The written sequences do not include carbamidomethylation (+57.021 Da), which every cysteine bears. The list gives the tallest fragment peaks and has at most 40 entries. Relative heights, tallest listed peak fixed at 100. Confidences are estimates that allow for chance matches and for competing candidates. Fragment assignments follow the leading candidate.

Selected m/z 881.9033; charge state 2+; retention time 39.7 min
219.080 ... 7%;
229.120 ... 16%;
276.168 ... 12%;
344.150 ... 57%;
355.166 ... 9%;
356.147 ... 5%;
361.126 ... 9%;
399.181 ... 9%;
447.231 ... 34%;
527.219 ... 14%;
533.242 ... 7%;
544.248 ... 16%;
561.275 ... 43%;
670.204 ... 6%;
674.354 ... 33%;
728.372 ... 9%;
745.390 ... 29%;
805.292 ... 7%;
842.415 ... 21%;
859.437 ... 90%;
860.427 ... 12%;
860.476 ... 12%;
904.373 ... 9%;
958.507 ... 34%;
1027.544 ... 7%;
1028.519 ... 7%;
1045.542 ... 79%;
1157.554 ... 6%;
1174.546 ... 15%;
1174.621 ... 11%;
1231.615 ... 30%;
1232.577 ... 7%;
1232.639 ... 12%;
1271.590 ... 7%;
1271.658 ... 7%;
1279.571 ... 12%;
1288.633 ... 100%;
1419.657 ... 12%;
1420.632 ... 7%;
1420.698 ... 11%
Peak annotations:
276.168	y2 +TR
447.231	y4 +GN
561.275	y5 +N
674.354	y6 +L
745.390	y7 +A
859.437	y8 +N
958.507	y9 +V
1045.542	y10 +S
1231.615	y12 +GE
1288.633	y13 +G
1419.657	y14 +M
229.120	b2 +VE
344.150	b3 +D
805.292	b8
904.373	b9 +V
544.248	y5-NH3
728.372	y7-NH3
842.415	y8-NH3
1027.544	y10-H2O
1028.519	y10-NH3
1157.554	y11-NH3
1271.590	y13-NH3
Assignment: VEDMGGESVNALNGNTR
Certainty: 0.99
Close rivals: none found
Mods: none; Monoisotopic mass: 1761.7952 Da; Mass error: -1.8 ppm; Intensity explained: 79%; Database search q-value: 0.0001; Source protein: Cadherin 17, LI cadherin (liver-intestine) (LOC110535663, A0A8K9UYX7); Organism: Oncorhynchus mykiss; Observed mass: 1761.792 Da; Stretches of unproven order: V1-E2, G6-E7, G14-N15, T16-R17

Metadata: The analysed material came from Oncorhynchus mykiss. Sample conditions: material: posterior intestinal mucosa; treatment: mock exposure (sterile tryptic soya broth); time: 3 days post exposure; extract: FASP tryptic digest. The peptides come from proteins digested with trypsin. Measurements were performed with TripleTOF 5600 as the instrument.